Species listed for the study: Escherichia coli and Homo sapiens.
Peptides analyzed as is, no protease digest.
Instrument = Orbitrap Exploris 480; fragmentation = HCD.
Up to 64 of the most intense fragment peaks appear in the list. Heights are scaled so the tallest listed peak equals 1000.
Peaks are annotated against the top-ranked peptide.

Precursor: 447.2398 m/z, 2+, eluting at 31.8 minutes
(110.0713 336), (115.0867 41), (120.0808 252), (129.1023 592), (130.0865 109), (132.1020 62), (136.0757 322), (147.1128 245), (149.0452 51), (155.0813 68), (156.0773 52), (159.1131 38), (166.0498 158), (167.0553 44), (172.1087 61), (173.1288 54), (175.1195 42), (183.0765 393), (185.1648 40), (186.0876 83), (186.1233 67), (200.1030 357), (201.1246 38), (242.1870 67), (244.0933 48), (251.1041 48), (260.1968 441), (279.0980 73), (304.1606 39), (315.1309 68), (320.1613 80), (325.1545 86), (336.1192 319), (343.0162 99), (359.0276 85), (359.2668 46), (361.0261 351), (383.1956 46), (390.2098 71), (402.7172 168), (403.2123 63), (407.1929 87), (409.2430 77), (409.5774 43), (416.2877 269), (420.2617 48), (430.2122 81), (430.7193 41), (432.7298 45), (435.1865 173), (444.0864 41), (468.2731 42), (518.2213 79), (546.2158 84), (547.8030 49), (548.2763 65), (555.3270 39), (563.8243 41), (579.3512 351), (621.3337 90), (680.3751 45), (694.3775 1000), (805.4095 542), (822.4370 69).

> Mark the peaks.
y1 at 147.1128 | y2 at 260.1968 | y3 at 359.2668 | y4 at 416.2877 | y5 at 579.3512 | y6 at 694.3775 | y7 at 822.4370 | b2 at 200.1030 | b3 at 315.1309 | y1-H2O at 129.1023 | y1-NH3 at 130.0865 | y2-H2O at 242.1870 | y7-NH3 at 805.4095 | y7-H2O^2 at 402.7172 | y7-NH3^2 at 403.2123 | b2-NH3 at 183.0765 | a2 at 172.1087 | internal-QD at 244.0933 | internal-DY-CO at 251.1041 | internal-DY at 279.0980 | internal-YGV at 320.1613 | internal-DYG at 336.1192 | internal-DYGV at 435.1865 | immonium Y at 136.0757

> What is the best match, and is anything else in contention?
AQDYGVLK (confidence 99%)